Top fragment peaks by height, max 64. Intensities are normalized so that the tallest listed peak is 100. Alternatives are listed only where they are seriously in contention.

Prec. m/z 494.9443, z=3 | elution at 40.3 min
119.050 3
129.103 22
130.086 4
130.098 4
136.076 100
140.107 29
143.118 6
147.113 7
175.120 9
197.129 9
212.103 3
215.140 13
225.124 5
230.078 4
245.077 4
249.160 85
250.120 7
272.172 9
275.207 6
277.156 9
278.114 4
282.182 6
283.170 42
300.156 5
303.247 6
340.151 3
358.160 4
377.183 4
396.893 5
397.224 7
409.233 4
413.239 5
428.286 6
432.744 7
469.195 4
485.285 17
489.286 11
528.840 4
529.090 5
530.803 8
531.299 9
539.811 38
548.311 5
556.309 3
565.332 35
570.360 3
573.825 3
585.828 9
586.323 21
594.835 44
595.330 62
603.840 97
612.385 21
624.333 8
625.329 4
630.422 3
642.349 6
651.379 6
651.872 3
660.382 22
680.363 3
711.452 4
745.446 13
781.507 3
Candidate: YIQTLK(+56.03)DHRPR (fairly high, 90%)
Modified residues: propionylation on K6; Share of listed intensity explained: 69%; Protein match: Chitinase domain-containing protein 1 (CHID1, Q9BWS9); Position in protein: 321-331; Species: Homo sapiens; Observed mass: 1481.811 Da; Order not shown by the fragments: H8-R9
Annotated peaks:
119.050 3 ?
129.103 22 ?
130.086 4 ?
130.098 4 ?
136.076 100 imm. Y
140.107 29 ?
143.118 6 ?
147.113 7 ?
175.120 9 y(1)
197.129 9 internal TL-H2O
212.103 3 ?
215.140 13 internal TL
225.124 5 ?
230.078 4 ?
245.077 4 ?
249.160 85 a(2)
250.120 7 ?
272.172 9 y(2)
275.207 6 ?
277.156 9 b(2)
278.114 4 ?
282.182 6 ?
283.170 42 y(4)^2
300.156 5 internal K(+56.03)D
303.247 6 ?
340.151 3 ?
358.160 4 ?
377.183 4 ?
396.893 5 ?
397.224 7 ?
409.233 4 ?
413.239 5 internal LK(+56.03)D
428.286 6 ?
432.744 7 y(6)^2
469.195 4 ?
485.285 17 ?
489.286 11 y(7)^2
528.840 4 ?
529.090 5 ?
530.803 8 y(8)-H2O^2
531.299 9 y(8)-NH3^2
539.811 38 y(8)^2
548.311 5 y(4)-NH3
556.309 3 ?
565.332 35 y(4)
570.360 3 ?
573.825 3 ?
585.828 9 ?
586.323 21 ?
594.835 44 y(9)-H2O^2
595.330 62 y(9)-NH3^2
603.840 97 y(9)^2
612.385 21 ?
624.333 8 ?
625.329 4 ?
630.422 3 ?
642.349 6 ?
651.379 6 y(10)-H2O^2
651.872 3 y(10)-NH3^2
660.382 22 y(10)^2
680.363 3 y(5)
711.452 4 ?
745.446 13 ?
781.507 3 ?

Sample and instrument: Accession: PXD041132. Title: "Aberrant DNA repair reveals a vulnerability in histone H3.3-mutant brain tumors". The sample was sourced from Homo sapiens. Conditions of this sample: strain: U2OS; material: cells (histone gel bands from total extract). Digestion: trypsin. Mass spectrometer: Q Exactive HF. Fragmentation method: HCD.